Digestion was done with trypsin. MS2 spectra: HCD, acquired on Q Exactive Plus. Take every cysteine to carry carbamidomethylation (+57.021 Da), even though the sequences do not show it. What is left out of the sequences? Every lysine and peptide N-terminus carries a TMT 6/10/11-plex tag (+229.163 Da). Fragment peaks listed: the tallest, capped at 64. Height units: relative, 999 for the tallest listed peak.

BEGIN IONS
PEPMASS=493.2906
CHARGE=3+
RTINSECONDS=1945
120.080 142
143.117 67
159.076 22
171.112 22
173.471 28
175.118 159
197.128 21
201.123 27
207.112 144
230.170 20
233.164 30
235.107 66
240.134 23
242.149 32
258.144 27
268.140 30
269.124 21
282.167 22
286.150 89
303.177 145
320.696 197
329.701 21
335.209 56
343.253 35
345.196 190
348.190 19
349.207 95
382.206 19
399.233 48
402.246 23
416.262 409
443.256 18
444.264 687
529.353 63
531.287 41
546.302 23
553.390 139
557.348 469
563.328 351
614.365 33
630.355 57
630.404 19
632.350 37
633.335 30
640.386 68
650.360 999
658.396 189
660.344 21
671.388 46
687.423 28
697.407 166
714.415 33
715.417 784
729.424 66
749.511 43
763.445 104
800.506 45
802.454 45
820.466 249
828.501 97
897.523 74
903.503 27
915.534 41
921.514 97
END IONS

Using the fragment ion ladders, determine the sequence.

Precursor m/z 493.2906, charge 3+, neutral mass 1476.850 Da.

y series (read from the C-terminus; start 19.018, water plus a proton):
y1 175.118: +156.100 = R
y2 303.177: +128.059 = Q
y3 416.262: +113.085 = L/I
y4 563.328: +147.066 = F
y5 650.360: +87.032 = S
y6 763.445: +113.085 = L/I
y7 820.466: +57.021 = G
y8 921.514: +101.048 = T
From the end of the y ladder to the whole peptide (MH+): 556.34 = a stretch of undetermined residues

b ladder from the N-terminus, baseline proton = 1.007:
b1 345.196: +344.189 = D with the terminal +229.16
b2 444.264: +99.068 = V
b3 557.348: +113.084 = L/I
b4 658.396: +101.048 = T
b5 715.417: +57.021 = G
b6 828.501: +113.084 = L/I
b7 915.534: +87.033 = S

Record: peptide DVLTGLSFLQR, matched; mass 1476.850 Da, calculated. The ladders do not distinguish L from I.

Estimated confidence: 0.99
Peak labels:
120.08: imm F
143.12: int. GL-CO
159.08: int. TG
171.11: int. GL
175.12: y1
201.12: int. LS
207.11: int. SF-CO
230.17: cleaved tag
235.11: int. SF
240.13: int. GLS-H2O
242.15: int. LQ
258.14: int. GLS
282.17: y4++
286.15: y2-NH3
303.18: y2
345.20: b1
348.19: int. LSF
399.23: y3-NH3
416.26: y3
444.26: b2
529.35: a3
546.30: y4-NH3
557.35: b3
563.33: y4
630.40: a4
632.35: y5-H2O
633.34: y5-NH3
640.39: b4-H2O
650.36: y5
658.40: b4
687.42: a5
697.41: b5-H2O
715.42: b5
763.45: y6
800.51: a6
802.45: y7-H2O
820.47: y7
828.50: b6
897.52: b7-H2O
903.50: y8-H2O
915.53: b7
921.51: y8